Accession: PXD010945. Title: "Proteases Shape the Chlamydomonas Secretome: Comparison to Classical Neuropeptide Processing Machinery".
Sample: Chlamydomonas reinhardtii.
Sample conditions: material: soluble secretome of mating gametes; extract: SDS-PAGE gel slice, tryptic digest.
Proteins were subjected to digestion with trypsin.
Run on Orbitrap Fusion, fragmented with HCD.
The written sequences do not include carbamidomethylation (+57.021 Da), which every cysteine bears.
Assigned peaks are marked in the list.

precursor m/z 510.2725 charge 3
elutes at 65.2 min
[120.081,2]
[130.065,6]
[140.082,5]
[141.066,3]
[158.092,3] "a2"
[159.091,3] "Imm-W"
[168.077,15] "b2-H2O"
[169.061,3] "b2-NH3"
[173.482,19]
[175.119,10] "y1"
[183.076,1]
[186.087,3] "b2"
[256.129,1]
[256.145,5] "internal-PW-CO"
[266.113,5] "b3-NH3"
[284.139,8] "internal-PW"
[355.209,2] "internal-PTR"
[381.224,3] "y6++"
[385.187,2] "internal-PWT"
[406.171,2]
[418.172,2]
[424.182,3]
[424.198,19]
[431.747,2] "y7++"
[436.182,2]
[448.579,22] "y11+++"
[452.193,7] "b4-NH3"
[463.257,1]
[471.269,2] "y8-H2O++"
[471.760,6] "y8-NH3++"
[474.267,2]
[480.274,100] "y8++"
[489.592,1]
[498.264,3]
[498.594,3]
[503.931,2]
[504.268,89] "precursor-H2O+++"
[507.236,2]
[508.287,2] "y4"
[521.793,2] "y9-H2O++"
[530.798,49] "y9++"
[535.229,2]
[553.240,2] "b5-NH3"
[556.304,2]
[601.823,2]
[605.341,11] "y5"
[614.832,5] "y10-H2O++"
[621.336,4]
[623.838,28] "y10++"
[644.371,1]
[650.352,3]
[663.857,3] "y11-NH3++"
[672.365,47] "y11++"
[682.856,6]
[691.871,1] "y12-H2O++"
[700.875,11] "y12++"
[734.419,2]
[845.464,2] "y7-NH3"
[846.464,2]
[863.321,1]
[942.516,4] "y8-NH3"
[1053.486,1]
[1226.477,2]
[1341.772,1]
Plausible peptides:
* QGPWTPTRPGYLR (prob. 99%)
Precursor error: +0.7 ppm
Intensity explained: 80%
Cleavages seen: 10 of 12
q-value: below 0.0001
Protein match: heme oxygenase (biliverdin-producing) (CHLRE_10g423500v5, A0A2K3D9D4)
Location: 85-97
Protein's organism: Chlamydomonas reinhardtii
Precursor neutral mass: 1527.796 Da